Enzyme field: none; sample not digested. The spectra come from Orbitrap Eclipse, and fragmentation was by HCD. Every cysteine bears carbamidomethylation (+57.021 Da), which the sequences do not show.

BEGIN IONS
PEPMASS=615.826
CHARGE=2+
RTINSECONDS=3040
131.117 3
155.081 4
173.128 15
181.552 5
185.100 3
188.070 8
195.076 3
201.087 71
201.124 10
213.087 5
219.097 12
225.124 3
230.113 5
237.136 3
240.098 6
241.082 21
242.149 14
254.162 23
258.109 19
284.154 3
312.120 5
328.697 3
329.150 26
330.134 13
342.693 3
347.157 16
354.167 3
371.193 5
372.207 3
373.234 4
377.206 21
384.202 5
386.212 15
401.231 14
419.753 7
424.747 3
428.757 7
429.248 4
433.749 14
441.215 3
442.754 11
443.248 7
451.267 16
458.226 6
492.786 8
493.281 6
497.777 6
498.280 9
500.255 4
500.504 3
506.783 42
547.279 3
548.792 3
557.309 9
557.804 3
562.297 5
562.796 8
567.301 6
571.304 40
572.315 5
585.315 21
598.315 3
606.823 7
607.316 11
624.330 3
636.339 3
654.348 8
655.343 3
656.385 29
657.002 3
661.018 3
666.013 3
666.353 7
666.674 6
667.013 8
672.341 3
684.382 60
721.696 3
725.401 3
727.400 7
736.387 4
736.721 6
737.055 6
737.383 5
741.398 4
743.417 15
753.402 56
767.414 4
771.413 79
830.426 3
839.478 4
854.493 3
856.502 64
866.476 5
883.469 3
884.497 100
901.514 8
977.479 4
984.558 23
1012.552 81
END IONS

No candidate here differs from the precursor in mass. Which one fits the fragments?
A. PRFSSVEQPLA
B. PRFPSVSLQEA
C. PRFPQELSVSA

Chosen: B (PRFPSVSLQEA).

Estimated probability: 0.99
Ions assigned: 173.128 = internal SL-CO; 201.087 = y2-H2O+; 201.124 = internal SL; 219.097 = y2+; 230.113 = internal QE-CO; 237.136 = b2-NH3+; 240.098 = internal QE-H2O; 242.149 = internal LQ; 254.162 = b2+; 258.109 = internal QE; 284.154 = b5-H2O++; 329.150 = y3-H2O+; 330.134 = y3-NH3+; 342.693 = b6++; 347.157 = y3+; 371.193 = internal LQE; 373.234 = a3+; 377.206 = b7-H2O++; 384.202 = b3-NH3+; 386.212 = b7++; 401.231 = b3+; 433.749 = b8-H2O++; 442.754 = b8++; 458.226 = internal SLQE; 497.777 = b9-H2O++; 498.280 = b4+; 506.783 = b9++; 547.279 = y5+; 562.297 = b10-H2O++; 562.796 = b10-NH3++; 567.301 = y10++; 571.304 = b10++; 585.315 = b5+; 606.823 = parent-H2O++; 607.316 = parent-NH3++; 656.385 = a6+; 684.382 = b6+; 743.417 = a7+; 753.402 = b7-H2O+; 771.413 = b7+; 830.426 = y8+; 856.502 = a8+; 866.476 = b8-H2O+; 884.497 = b8+; 977.479 = y9+; 984.558 = a9+; 1012.552 = b9+